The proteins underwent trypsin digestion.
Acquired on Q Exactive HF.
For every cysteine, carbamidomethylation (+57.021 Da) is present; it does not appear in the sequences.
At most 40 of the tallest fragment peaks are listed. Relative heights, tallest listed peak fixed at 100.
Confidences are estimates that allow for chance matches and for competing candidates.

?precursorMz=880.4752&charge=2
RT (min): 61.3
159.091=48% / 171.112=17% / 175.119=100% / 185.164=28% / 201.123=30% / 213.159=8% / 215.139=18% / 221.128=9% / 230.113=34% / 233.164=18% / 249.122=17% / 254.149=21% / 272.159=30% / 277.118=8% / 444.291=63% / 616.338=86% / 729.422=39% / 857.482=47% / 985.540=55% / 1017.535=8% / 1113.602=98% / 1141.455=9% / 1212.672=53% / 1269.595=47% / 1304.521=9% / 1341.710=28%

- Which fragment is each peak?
  171.112	b2
175.119	y1
185.164	int IV-CO
213.159	int IV
215.139	int LT
221.128	int TF-CO
249.122	int TF
254.149	b3-H2O
272.159	b3
277.118	int FE
444.291	y4
616.338	y6
729.422	y7
857.482	y8
985.540	y9
1113.602	y10
1212.672	y11
1341.710	y12

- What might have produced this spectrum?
  - GLTFEVQQQLGDGIVR - 0.99